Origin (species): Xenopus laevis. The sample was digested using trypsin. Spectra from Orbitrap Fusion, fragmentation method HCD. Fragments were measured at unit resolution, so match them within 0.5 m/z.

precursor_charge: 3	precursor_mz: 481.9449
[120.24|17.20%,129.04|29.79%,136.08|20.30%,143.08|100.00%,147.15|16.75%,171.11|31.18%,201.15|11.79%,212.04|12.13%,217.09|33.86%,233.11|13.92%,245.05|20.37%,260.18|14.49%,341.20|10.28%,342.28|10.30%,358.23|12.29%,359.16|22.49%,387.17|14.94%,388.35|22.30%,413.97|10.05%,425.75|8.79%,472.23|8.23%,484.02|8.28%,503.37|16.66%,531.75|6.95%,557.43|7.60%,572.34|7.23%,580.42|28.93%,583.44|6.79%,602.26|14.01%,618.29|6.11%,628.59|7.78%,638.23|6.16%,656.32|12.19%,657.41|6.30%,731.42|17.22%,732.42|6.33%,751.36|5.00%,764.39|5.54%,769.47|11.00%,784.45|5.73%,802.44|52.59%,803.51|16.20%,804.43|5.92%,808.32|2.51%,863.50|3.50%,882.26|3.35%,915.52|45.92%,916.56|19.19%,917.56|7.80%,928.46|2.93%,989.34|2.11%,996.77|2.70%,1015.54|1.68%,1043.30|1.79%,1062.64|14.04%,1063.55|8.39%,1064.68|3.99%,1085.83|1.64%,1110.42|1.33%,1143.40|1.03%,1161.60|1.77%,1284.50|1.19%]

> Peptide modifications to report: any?
Modifications to report: none.

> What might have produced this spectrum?
AVNPFLAEVDKLK, 99%

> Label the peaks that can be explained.
147.15  y1+
260.18  y2+
388.35  y3+
503.37  y4+
602.26  y5+
731.42  y6+
802.44  y7+
915.52  y8+
1062.64  y9+
531.75  y9++
580.42  y10++
387.17  y10+++
171.11  b2+
129.04  y1-H2O+
784.45  y7-H2O+
628.59  y11-H2O++
143.08  a2+
120.24  Imm-F
732.42  y6+ M+1
803.51  y7+ M+1
916.56  y8+ M+1
1063.55  y9+ M+1

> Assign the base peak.
What appears at m/z 143.08 is a2+, namely the first 2 residues (AV), charge 1+, minus CO.

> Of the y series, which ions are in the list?
y1, y2, y3, y4, y5, y6, y7, y8, y9 and y10.

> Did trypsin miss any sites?
1: after K11.

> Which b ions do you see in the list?
b2.